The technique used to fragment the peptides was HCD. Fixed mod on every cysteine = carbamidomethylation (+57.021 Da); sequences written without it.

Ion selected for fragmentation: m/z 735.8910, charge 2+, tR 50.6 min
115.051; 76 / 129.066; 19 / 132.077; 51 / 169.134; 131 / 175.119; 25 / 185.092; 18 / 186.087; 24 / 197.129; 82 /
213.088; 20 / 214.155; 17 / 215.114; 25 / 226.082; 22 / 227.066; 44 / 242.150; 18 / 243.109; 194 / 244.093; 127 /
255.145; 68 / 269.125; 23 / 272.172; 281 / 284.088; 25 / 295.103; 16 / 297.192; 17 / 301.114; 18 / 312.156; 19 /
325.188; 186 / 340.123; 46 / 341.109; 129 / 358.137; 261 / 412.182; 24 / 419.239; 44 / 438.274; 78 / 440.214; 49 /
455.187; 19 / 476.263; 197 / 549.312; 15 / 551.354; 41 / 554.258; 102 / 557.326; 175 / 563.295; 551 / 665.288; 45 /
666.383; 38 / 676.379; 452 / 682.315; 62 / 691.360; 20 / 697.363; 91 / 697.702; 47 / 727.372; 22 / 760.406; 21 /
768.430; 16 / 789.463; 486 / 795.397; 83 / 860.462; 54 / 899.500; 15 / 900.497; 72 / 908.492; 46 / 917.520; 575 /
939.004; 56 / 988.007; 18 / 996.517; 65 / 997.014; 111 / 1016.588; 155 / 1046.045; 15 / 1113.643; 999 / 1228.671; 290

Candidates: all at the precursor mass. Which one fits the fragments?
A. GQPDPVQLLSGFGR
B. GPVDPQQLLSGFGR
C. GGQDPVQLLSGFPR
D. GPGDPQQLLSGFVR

GGQDPVQLLSGFPR, choice C. Tally of matched b and y ions: 2 for A, 1 for B, 20 for C and 1 for D.

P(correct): 0.99
Peaks accounted for: 1113.643 = y10 | 917.520 = y8 | 563.295 = y5 | 789.463 = y7 | 676.379 = y6 | 1228.671 = y11 | 272.172 = y2 | 358.137 = b4 | 476.263 = y4 | 243.109 = b3 | 325.188 = int. PVQ | 557.326 = y10++ | 1016.588 = y9 | 169.134 = int. PV-CO | 341.109 = b4-NH3 | 244.093 = int. QD | 554.258 = b6 | 795.397 = b8 | 197.129 = int. PV | 438.274 = int. PVQL | 115.051 = b2 | 900.497 = y8-NH3 | 255.145 = y2-NH3 | 682.315 = b7 | 440.214 = int. QDPV | 908.492 = b9 | 340.123 = b4-H2O | 665.288 = b7-NH3 | 419.239 = y3 | 551.354 = int. PVQLL | 215.114 = a3 | 175.119 = y1 | 186.087 = int. GQ | 226.082 = b3-NH3 | 727.372 = precursor-NH3++ | 213.088 = int. DP | 455.187 = b5 | 312.156 = int. DPV | 185.092 = int. DP-CO | 242.150 = int. QL | 301.114 = int. GQD | 214.155 = int. QL-CO